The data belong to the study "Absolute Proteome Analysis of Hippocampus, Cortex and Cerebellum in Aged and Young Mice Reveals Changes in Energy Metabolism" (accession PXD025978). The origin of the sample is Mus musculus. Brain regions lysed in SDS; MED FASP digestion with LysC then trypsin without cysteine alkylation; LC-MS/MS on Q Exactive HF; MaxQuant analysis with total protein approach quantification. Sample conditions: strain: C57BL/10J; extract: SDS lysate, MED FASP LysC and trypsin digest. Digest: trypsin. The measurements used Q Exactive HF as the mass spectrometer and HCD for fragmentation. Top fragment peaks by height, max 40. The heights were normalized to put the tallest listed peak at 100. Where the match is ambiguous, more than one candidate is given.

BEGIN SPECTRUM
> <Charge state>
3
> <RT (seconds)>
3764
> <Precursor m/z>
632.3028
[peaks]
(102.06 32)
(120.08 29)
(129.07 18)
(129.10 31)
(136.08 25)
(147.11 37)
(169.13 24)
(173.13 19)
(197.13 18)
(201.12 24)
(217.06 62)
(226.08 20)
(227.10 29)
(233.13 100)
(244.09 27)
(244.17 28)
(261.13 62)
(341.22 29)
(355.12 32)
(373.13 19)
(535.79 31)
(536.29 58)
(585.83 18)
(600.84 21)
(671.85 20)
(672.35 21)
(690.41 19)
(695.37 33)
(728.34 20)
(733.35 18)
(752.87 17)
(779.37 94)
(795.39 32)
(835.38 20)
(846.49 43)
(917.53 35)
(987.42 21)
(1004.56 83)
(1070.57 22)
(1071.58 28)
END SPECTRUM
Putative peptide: AGDFPRNDNIYDELQK
Assignment confidence: 90%
PTMs: none | Molecular formula: C82H123N23O29 | Theoretical neutral mass: 1893.8857 Da | Mass error: +0.5 ppm | Protein match: Bis(5'-adenosyl)-triphosphatase (Fhit, O89106) | Location: 104-119 | Measured neutral mass: 1893.887 Da
Explained peaks: y1 at 147.11, y6 at 795.39, y12(2+) at 752.87, b2 at 129.07, b3 at 244.09, b9 at 987.42, y1-H2O at 129.10, b3-H2O at 226.08, immonium E at 102.06, immonium F at 120.08, immonium Y at 136.08